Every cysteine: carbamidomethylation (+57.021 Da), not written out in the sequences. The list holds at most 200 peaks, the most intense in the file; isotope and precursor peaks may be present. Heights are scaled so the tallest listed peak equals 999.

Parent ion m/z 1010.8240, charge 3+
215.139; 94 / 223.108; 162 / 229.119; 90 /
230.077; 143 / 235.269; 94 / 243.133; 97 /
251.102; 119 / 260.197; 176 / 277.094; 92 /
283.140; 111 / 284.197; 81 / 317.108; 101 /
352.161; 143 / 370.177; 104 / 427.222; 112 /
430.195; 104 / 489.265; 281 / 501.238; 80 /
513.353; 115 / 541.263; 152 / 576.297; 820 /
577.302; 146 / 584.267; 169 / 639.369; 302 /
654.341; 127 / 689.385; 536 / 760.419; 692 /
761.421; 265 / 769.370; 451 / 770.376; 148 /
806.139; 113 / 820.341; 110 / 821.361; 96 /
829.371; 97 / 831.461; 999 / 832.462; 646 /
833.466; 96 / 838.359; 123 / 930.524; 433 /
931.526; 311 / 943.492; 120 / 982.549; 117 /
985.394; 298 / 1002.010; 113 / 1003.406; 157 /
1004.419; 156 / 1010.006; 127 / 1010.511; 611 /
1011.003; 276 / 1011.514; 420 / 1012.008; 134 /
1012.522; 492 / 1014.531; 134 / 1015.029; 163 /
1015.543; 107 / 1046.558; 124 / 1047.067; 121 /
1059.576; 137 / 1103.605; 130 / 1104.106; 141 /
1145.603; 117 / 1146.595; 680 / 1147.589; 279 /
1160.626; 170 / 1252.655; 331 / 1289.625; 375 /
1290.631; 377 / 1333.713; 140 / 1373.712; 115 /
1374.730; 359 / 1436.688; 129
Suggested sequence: SYSSSSGSLM[+15.9949]PSLENLDLSQ[+0.9840]VAAISNDLK
Confidence: 90%
Molecular formula: C127H208N32O51S
Monoisotopic mass: 3029.4387 Da
Precursor error: +3.8 ppm
Bonds covered: 12 of 28
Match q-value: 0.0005
Identified fragments:
831.461  y8
576.297  y5
760.419  y7
1146.595  y11
832.462  y8 isotope
689.385  y6
930.524  y9
1374.730  y13
931.526  y9 isotope
985.394  b10-H2O
489.265  y4
1147.589  y11 isotope
761.421  y7 isotope
260.197  y2
1015.029  y19 2+ isotope
223.108  a2
1003.406  b10
541.263  internal-PSLEN
577.302  y5 isotope
230.077  internal-ND
1059.576  y10
1014.531  y19 2+
838.359  b9-H2O
251.102  b2
427.222  internal-PSLE
430.195  internal-ISND
317.108  internal-SND
243.133  internal-LE
833.466  y8 2nd isotope
215.139  internal-LE-CO
229.119  internal-LD

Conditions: Species in the dataset: Homo sapiens and Mus musculus. Conditions of this sample: strain: hiPSC-derived induced neurons; material: induced neurons; time: 3 weeks; extract: postsynaptic density fraction. The digestion used trypsin. Fragmentation by HCD; spectra measured on Q Exactive.